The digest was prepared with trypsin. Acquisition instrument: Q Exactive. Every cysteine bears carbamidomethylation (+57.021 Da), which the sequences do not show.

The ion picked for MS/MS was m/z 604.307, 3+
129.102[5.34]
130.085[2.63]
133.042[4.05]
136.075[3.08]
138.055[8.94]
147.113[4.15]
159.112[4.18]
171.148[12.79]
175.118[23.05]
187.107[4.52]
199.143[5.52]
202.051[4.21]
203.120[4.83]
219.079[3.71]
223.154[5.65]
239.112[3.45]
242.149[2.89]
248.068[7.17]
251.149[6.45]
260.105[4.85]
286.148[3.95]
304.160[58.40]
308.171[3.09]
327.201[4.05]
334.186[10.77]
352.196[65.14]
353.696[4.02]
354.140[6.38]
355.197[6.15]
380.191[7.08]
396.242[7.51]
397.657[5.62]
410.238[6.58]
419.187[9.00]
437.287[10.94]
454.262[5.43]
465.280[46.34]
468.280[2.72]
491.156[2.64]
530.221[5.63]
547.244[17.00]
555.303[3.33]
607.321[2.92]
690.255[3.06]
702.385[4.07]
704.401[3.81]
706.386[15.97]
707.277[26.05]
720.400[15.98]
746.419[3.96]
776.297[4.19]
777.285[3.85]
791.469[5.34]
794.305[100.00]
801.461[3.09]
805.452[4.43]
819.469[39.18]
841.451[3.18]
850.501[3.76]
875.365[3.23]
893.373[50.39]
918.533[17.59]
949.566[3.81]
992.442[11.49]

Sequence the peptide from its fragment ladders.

Charge 3+ and m/z 604.307 put the neutral mass of the precursor at 1809.899 Da.

y ladder from the C-terminus, baseline water + proton = 19.018:
y1 175.118: +156.100 = R
y2 304.160: +129.042 = E
y3 419.187: +115.027 = D
y4 547.244: +128.057 = Q
y5 707.277: +160.033 = C(+57.02)
y6 794.305: +87.028 = S
y7 893.373: +99.068 = V
y8 992.442: +99.069 = V
Last y ion to MH+: 818.46 = a gap (residues unknown)

From a start of one proton (1.007), the b ions read from the N-terminal end:
b ion 352.196: +351.189 = a gap (residues unknown)
b ion 465.280: +113.084 = L/I
b ion 720.400: +255.120 = a gap (residues unknown)
b ion 819.469: +99.069 = V
b ion 918.533: +99.064 = V

Reading, N- to C-terminus: [351.189 Da]L[255.120 Da]VVVSCQDER (unresolved stretches are given as masses). Read L as L or I.

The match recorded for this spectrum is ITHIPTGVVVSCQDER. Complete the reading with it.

ITH accounts for the 351.189 gap (calc. 351.191).
PTG accounts for the 255.120 gap (calc. 255.122).
Whole peptide: calculated 1809.904 Da, measured 1809.899.

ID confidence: secure
Peaks accounted for:
133.042: imm C(cam)
159.112: int. VS-CO
171.148: int. VV-CO
175.118: y1+
187.107: int. VS
199.143: int. VV
223.154: int. HI-CO
239.112: int. TH
248.068: int. SC
251.149: int. HI
286.148: y2-H2O+
304.160: y2+
334.186: b3-H2O+
352.196: b3+
354.140: y5++
355.197: int. PTGV
397.657: y6++
410.238: b8++
419.187: y3+
437.287: a4+
454.262: int. PTGVV
465.280: b4+
491.156: int. SCQD
530.221: y4-NH3+
547.244: y4+
702.385: b7-H2O+
707.277: y5+
720.400: b7+
776.297: y6-H2O+
777.285: y6-NH3+
791.469: a8+
794.305: y6+
801.461: b8-H2O+
819.469: b8+
875.365: y7-H2O+
893.373: y7+
918.533: b9+
992.442: y8+